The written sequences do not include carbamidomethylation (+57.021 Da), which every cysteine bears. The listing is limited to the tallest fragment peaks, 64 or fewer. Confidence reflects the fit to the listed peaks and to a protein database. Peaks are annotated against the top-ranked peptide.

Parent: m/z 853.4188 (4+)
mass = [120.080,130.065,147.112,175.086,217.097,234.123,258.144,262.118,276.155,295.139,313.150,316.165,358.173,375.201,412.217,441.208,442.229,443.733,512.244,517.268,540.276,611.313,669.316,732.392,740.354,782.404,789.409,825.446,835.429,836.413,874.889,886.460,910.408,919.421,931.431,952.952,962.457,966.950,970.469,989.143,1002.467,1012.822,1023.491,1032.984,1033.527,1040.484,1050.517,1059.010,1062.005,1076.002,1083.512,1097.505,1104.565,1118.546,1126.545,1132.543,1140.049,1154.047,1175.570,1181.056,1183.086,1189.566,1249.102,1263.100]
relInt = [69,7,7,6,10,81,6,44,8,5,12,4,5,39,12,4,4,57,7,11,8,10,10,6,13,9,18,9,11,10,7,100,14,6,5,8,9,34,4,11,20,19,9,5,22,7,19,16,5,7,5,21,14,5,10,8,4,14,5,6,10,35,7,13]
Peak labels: 147.11 is y1+ +K, 276.16 is y2+ +E, 732.39 is y7+, 789.41 is y8+ +G, 886.46 is y9+ +P, 443.73 is y9++, 1033.53 is y10+ +F, 517.27 is y10++, 1104.57 is y11+ +A, 962.46 is y18++, 1126.55 is y21++ +SQI, 1183.09 is y22++ +I, 262.12 is b2+ +NF, 375.20 is b3+ +L, 258.14 is y2-H2O+, 358.17 is b3-NH3+, 234.12 is a2+, 295.14 is PSQ-H2O internal, 313.15 is PSQ internal, 316.17 is AFP internal, 412.22 is PSQV internal, 441.21 is PGSAQ internal, 442.23 is DNVI internal, 512.24 is PGSAQA internal, 540.28 is PSQVQ internal, 120.08 is immonium F
Putative IDs: {"NFLAGSQDNVISQIPSQVQELAFPGSAQAVEK with a calcium ion in place of two protons (+37.947 Da) (unlocalised)": "low"}
Neutral mass: 3409.646 Da

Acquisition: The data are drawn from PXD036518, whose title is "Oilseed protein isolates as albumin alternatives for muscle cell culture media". Alkaline extraction (pH 12.5), acid precipitation (pH 4.5), resolubilization at pH 7.2, 3 kDa ultrafiltration; DTT/IAA, S-trap trypsin digestion; nanoLC C18 100-min gradient, Orbitrap Exploris 480 DDA. Experimental condition: organism: Glycine max; material: soybean protein isolate; extract: alkaline extraction, acid precipitation, soluble at pH 7.2, ultrafiltration 3 kDa. Enzymatic digestion was performed using trypsin. The peptide ions were fragmented by HCD; the mass spectrometer was Orbitrap Exploris 480.